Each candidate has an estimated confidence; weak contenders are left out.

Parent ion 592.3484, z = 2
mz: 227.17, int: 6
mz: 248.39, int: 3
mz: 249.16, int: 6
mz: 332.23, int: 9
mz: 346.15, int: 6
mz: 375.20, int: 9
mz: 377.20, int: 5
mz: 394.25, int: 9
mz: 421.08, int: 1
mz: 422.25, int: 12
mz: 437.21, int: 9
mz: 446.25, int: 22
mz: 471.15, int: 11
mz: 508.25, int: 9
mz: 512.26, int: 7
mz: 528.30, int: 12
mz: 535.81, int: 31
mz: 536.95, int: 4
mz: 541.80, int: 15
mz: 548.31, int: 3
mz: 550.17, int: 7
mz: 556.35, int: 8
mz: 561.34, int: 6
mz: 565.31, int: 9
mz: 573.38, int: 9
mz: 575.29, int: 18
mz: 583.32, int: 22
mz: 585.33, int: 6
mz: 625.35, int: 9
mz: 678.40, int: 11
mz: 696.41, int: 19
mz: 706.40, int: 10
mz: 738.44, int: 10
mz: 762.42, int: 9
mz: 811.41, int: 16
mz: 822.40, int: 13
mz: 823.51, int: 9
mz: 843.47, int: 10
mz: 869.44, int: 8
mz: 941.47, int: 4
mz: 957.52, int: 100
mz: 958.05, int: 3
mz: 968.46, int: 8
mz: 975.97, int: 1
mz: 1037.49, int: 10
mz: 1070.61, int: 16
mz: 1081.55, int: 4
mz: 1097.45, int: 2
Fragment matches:
y5 583.32
y6 +L 696.41
y7 +F 843.47
y7(2+) 422.25
y8 +N 957.52
y9 +L 1070.61
y9(2+) 535.81
b2 +IL 227.17
b6 738.44
y5-H2O 565.31
y6-H2O 678.40
b8-NH3(2+) 446.25
LNF internal 375.20
ID: ILNFLHLGEK - secure, 99%
Modifications: none; Elemental formula: C56H90N14O14; Mass error: +5.2 ppm; Bond coverage: 6 of 9; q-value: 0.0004; Protein: KAP P-loop domain protein (Fjoh_2126, A5FI21); Position in protein: 691-700; Taxon: Flavobacterium johnsoniae; Precursor neutral mass: 1182.682 Da; Order not shown by the fragments: L7-K10

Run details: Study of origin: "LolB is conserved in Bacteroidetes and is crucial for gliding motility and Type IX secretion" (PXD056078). The sample material stems from Flavobacterium johnsoniae. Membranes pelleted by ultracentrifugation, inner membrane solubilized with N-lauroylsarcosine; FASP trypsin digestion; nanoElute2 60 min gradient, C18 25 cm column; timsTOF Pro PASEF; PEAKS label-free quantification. The peptides result from digestion with trypsin. The mass spectrometer used for acquisition was timsTOF Pro.